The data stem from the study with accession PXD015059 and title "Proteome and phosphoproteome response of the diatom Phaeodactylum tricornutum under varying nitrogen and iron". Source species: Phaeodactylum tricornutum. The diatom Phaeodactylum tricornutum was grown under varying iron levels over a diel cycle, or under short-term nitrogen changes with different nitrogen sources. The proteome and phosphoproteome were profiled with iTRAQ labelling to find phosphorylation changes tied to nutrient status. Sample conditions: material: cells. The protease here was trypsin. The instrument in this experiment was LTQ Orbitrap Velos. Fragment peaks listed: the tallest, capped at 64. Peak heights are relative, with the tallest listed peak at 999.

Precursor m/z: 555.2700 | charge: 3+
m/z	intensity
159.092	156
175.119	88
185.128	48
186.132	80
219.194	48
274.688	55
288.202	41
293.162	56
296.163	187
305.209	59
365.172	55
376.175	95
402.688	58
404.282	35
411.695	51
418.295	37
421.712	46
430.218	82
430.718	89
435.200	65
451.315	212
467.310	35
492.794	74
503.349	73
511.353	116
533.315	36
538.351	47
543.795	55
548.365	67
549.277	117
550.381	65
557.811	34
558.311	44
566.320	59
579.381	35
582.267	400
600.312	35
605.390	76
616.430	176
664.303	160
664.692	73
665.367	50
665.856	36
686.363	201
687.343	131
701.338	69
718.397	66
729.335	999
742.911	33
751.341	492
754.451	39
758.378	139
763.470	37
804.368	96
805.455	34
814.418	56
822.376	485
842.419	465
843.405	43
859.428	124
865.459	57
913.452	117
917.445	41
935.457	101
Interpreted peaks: 175.119: y1; 288.202: y2; 549.277: y4; 664.303: y5; 751.341: y6; 376.175: y6 2+; 822.376: y7; 411.695: y7 2+; 935.457: y8; 435.200: b3; 582.267: b4; 729.335: b5; 365.172: b5 2+; 842.419: b6; 421.712: b6 2+; 913.452: b7; 600.312: y5-CH4SO; 687.343: y6-CH4SO; 758.378: y7-CH4SO; 804.368: y7-H2O; 402.688: y7-H2O 2+; 917.445: y8-H2O; 701.338: a5; 185.128: internal LA
Possible identities:
1. RYDFFLASDNM(+15.99)IR, probability 99%
Mods: oxidation on M11 | Chemical formula: C74H110N20O22S | Error: +3.4 ppm | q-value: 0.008 | From protein: Ribosomal protein (PTTT1_LOCUS25626, A0A8J9X2Z5) | Species: Phaeodactylum tricornutum | Observed mass: 1662.788 Da | Order not fixed by the main ion series: R1-D3, N10-M11